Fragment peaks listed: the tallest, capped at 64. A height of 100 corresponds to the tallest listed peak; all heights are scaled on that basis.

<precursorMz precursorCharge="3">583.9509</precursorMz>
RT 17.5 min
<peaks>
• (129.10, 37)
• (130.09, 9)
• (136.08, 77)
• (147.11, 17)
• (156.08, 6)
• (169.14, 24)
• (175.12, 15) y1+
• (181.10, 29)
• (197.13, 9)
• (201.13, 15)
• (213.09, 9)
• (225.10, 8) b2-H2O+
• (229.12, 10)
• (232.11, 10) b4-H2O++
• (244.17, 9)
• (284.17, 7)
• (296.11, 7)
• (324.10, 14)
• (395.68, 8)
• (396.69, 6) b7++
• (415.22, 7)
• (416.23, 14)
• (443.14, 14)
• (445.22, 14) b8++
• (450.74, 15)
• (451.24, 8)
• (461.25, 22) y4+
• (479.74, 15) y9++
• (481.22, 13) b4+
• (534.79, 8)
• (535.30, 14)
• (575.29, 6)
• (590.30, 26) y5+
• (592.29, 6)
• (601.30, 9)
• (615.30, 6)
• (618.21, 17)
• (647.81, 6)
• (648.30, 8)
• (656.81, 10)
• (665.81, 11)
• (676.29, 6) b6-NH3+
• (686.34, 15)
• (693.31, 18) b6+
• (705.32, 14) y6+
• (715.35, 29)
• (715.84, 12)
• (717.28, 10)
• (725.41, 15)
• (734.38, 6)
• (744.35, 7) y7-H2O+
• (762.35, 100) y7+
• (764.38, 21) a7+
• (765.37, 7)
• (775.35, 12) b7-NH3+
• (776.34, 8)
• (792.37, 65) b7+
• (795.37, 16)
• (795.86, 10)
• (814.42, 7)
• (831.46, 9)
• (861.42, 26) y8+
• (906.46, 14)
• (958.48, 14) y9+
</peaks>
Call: NQTHPDVPVGDESQAR
Confidence in the match: 99%
Could also be: none in contention
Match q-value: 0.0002 | From protein: Serine--tRNA ligase, mitochondrial (SARS2, Q9NP81) | Peptide ends: one end was not made by the enzyme | Residues the ladder does not order: N1-H4, P5-D6, S13-A15

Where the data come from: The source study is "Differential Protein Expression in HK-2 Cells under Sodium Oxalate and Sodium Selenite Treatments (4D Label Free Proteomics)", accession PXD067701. Derived from Homo sapiens. Human proximal tubular HK-2 cells were exposed to sodium oxalate (with sodium selenite also studied) to investigate oxalate-induced injury and ferroptosis by label-free proteomics. These runs hold untreated HK-2 cells and sodium oxalate-treated cells, three replicates each. Experimental condition: strain: HK-2; material: cells. Cleaved with trypsin. MS2 spectra: HCD, acquired on Q Exactive.